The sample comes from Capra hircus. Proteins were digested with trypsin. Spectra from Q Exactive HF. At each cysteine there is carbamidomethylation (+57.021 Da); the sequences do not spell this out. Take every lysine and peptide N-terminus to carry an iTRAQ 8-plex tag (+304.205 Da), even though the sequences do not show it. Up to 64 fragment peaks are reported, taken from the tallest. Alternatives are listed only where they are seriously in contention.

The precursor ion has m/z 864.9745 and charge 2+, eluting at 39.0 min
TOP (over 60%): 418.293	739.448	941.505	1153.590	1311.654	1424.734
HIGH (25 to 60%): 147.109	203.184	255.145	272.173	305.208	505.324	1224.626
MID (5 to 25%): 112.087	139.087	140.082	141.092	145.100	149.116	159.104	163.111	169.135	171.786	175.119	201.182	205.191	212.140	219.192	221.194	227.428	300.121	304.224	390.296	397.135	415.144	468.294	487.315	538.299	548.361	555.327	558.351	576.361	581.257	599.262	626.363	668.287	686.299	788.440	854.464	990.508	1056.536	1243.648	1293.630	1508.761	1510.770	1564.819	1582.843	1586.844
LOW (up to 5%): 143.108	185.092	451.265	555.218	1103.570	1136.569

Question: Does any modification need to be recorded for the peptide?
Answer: None to report.

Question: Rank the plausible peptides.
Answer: ISAPDSDLASPVPR 99%

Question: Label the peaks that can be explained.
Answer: 175.119 (y1), 272.173 (y2), 468.294 (y4), 555.327 (y5), 626.363 (y6), 739.448 (y7), 854.464 (y8), 941.505 (y9), 1056.536 (y10), 1153.590 (y11), 1224.626 (y12), 1311.654 (y13), 418.293 (b1), 505.324 (b2), 576.361 (b3), 788.440 (b5), 990.508 (b7), 255.145 (y2-NH3), 451.265 (y4-NH3), 538.299 (y5-NH3), 1136.569 (y11-NH3), 1293.630 (y13-H2O), 487.315 (b2-H2O), 558.351 (b3-H2O), 1243.648 (b10-H2O), 185.092 (internal-SP), 300.121 (internal-PDS), 415.144 (internal-PDSD), 112.087 (immonium R-NH3)

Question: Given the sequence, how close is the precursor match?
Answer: The calculated m/z comes out at 864.9753, for an error of -0.9 ppm.

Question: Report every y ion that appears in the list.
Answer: y1, y2, y4, y5, y6, y7, y8, y9, y10, y11, y12 and y13.

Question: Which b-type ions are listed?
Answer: b1, b2, b3, b5 and b7.